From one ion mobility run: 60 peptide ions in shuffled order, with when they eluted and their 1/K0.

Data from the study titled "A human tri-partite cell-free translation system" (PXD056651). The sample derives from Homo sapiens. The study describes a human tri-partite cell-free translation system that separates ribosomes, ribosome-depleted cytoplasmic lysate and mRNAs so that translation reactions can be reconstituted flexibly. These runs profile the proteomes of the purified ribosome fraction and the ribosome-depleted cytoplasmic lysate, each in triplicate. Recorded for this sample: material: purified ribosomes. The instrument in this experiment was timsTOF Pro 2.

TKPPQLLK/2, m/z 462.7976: 25.1 min, 1/K0 0.833
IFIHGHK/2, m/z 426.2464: 10.3 min, 1/K0 0.782
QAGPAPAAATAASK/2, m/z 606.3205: 18.9 min, 1/K0 0.872
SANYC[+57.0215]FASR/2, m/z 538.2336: 28.5 min, 1/K0 0.832
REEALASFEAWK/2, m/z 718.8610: 61.9 min, 1/K0 0.982
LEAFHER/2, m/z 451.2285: 18.0 min, 1/K0 0.816
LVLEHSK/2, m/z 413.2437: 14.1 min, 1/K0 0.789
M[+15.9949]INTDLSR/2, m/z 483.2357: 30.1 min, 1/K0 0.797
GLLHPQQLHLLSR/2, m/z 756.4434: 58.1 min, 1/K0 1.080
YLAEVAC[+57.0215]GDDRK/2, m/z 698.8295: 25.4 min, 1/K0 1.005
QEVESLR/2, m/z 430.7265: 19.3 min, 1/K0 0.796
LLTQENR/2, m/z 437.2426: 15.7 min, 1/K0 0.760
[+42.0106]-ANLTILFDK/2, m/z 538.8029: 76.4 min, 1/K0 0.850
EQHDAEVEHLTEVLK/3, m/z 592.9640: 54.7 min, 1/K0 0.883
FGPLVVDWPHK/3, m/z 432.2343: 77.0 min, 1/K0 0.736
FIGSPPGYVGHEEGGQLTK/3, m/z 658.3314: 51.0 min, 1/K0 0.897
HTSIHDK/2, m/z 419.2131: 0.2 min, 1/K0 0.741
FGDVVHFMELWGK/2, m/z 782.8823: 99.9 min, 1/K0 1.041
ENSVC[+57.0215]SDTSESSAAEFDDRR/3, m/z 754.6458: 31.6 min, 1/K0 0.965
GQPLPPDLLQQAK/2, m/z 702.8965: 67.7 min, 1/K0 0.999
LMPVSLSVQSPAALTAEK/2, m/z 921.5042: 85.4 min, 1/K0 1.131
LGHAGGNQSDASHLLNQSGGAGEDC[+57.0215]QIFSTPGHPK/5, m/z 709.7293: 52.5 min, 1/K0 0.933
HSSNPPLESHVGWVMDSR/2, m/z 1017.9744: 54.1 min, 1/K0 1.177
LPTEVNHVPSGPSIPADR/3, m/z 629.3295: 54.0 min, 1/K0 0.816
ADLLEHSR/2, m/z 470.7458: 18.4 min, 1/K0 0.822
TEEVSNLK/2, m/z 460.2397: 17.5 min, 1/K0 0.792
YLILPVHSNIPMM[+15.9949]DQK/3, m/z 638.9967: 75.4 min, 1/K0 0.850
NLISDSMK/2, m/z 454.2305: 39.8 min, 1/K0 0.805
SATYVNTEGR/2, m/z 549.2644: 17.3 min, 1/K0 0.862
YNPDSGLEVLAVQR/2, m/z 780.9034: 72.6 min, 1/K0 1.021
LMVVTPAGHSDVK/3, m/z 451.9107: 39.9 min, 1/K0 0.784
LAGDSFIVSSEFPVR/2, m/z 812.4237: 87.2 min, 1/K0 1.023
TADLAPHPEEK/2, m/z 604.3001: 18.9 min, 1/K0 0.892
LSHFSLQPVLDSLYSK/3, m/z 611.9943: 90.4 min, 1/K0 0.822
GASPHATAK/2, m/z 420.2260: 2.6 min, 1/K0 0.751
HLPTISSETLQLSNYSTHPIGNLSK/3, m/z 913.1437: 75.2 min, 1/K0 1.085
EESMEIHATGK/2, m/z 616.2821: 19.3 min, 1/K0 0.897
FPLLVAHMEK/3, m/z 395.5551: 64.5 min, 1/K0 0.738
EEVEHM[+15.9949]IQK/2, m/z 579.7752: 11.7 min, 1/K0 0.864
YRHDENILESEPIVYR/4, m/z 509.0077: 57.2 min, 1/K0 0.824
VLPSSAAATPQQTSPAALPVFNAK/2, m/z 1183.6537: 81.3 min, 1/K0 1.267
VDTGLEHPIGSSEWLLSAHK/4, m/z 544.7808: 70.1 min, 1/K0 0.858
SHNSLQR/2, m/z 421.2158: 6.8 min, 1/K0 0.742
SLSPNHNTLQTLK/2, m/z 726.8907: 33.3 min, 1/K0 1.008
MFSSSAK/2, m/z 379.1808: 13.6 min, 1/K0 0.723
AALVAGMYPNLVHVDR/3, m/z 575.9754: 74.8 min, 1/K0 0.884
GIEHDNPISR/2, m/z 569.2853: 21.5 min, 1/K0 0.888
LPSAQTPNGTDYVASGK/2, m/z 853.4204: 43.3 min, 1/K0 1.044
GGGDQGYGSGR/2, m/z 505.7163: 9.0 min, 1/K0 0.791
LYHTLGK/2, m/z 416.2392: 15.8 min, 1/K0 0.781
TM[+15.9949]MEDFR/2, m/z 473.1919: 27.9 min, 1/K0 0.794
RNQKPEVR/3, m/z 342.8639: 6.7 min, 1/K0 0.712
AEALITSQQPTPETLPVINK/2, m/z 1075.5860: 78.5 min, 1/K0 1.203
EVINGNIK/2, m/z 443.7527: 24.4 min, 1/K0 0.775
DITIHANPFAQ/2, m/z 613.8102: 72.3 min, 1/K0 0.882
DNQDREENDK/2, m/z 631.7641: 1.3 min, 1/K0 0.858
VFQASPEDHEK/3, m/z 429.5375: 16.3 min, 1/K0 0.721
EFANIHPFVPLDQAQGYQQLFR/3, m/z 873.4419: 100.3 min, 1/K0 0.933
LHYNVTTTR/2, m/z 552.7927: 20.8 min, 1/K0 0.882
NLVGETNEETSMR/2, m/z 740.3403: 35.9 min, 1/K0 0.985